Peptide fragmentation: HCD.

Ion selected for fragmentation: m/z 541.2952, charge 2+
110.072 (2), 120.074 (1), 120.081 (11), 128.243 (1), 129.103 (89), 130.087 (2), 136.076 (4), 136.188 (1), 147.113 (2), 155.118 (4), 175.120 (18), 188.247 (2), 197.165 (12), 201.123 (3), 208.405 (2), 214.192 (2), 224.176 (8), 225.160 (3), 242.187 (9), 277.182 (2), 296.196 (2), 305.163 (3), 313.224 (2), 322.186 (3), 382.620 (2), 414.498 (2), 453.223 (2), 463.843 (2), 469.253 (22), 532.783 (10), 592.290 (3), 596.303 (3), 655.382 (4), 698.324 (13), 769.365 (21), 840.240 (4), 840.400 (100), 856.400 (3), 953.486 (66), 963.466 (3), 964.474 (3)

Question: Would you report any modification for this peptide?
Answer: Modifications to report: none.

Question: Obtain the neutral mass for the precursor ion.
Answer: Evaluating 2 × (m/z − 1.00728) gives 1080.576 Da.

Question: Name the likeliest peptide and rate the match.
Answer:
* KLAANDFFR 0.99

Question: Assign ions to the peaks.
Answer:
- y7, 840.400
- y8, 953.486
- y3, 469.253
- y6, 769.365
- y1, 175.120
- y5, 698.324
- immonium F, 120.081
- parent-17^2, 532.783
- b2, 242.187
- b2-18, 224.176
- b2-17, 225.160
- y2-17, 305.163
- y2, 322.186
- b6-17, 596.303
- b3, 313.224
- a2, 214.192
- b3-17, 296.196

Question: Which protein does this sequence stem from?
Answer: Mitochondrial glutamate carrier 1 (SLC25A22, Q9H936), residues 83 to 91; it is shared, with other genes numbering 1.

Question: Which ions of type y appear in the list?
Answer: y1, y2, y3, y5, y6, y7 and y8.

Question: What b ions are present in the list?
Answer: b2 and b3.

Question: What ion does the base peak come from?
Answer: The peak at m/z 840.400 comes from y7, that is, the last 7 residues (AANDFFR), charge 1+.